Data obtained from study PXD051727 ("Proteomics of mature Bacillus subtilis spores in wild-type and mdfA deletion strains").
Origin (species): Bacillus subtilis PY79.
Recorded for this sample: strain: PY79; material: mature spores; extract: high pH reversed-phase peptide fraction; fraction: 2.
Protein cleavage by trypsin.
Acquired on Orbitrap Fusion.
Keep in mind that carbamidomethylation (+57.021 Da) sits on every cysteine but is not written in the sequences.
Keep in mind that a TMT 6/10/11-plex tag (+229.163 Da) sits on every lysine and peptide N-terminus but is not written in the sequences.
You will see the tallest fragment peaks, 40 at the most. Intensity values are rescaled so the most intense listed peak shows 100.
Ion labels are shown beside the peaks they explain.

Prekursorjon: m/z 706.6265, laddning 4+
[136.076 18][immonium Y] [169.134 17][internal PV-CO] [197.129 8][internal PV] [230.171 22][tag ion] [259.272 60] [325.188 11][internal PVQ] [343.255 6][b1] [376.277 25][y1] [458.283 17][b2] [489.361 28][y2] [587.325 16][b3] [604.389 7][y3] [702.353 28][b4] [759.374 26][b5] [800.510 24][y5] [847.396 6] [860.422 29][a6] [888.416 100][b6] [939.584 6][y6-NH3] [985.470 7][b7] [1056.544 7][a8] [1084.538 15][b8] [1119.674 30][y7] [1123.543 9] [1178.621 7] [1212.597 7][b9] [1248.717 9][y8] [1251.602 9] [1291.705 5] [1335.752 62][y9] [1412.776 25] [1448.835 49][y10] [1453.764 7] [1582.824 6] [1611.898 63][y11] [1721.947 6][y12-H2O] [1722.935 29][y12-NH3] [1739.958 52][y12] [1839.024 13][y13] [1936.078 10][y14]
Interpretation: LDEN(deam)GEPVQYISEYRPVDIK
Probability: 0.99
Molecular formula: C121[13C]8H201N27[15N]2O41; Theoretical neutral mass: 2822.4744 Da; Matched intensity: 85%; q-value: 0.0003; Protein's organism: Bacillus subtilis